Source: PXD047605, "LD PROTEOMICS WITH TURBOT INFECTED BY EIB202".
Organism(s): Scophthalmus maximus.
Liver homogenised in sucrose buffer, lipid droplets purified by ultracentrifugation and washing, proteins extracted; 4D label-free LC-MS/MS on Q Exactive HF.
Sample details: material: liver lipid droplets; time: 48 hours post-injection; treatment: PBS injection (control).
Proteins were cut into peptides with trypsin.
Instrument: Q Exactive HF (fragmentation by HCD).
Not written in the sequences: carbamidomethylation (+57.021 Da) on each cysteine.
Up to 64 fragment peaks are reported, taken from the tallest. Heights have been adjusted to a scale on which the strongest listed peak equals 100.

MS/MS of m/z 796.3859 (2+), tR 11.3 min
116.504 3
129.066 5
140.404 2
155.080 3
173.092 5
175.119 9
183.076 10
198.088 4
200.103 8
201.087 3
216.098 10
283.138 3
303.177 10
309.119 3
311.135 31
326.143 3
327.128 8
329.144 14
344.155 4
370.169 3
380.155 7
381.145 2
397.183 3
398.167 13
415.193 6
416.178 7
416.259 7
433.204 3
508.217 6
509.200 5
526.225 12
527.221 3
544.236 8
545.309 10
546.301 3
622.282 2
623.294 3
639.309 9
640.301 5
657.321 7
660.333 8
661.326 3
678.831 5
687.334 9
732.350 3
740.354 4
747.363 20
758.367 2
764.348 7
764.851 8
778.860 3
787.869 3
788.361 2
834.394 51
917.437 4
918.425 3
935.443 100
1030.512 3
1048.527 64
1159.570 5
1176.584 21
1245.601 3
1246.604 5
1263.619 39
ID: EAQSQLTSSDEIQR 99%
Molecular formula: C63H106N20O28
Monoisotopic mass: 1590.7485 Da
Error: +5.5 ppm
Cleavages seen: 12 of 13
Precursor neutral mass: 1590.757 Da
Residues whose order the peaks leave open: E1-A2
Peak annotations:
- y8, 935.443
- y9, 1048.527
- y7, 834.394
- y11, 1263.619
- b3-H2O, 311.135
- y10, 1176.584
- y6, 747.363
- b3, 329.144
- b4-H2O, 398.167
- b5-H2O, 526.225
- b2-H2O, 183.076
- internal-QS, 216.098
- y4, 545.309
- y2, 303.177
- b6-H2O, 639.309
- y1, 175.119
- y12-H2O++, 687.334
- internal-AQ, 200.103
- y5, 660.333
- b5, 544.236
- b6, 657.321
- b4, 416.178
- y3, 416.259
- internal-AQSQ, 415.193
- a2, 173.092
- internal-QS-H2O, 198.088
- internal-QSQ, 344.155
- y8-H2O, 917.437
- b7-H2O, 740.354
- b2, 201.087
- p-NH3++, 787.869
- y9-H2O, 1030.512
- y11-H2O, 1245.601
- y8-NH3, 918.425
- b7, 758.367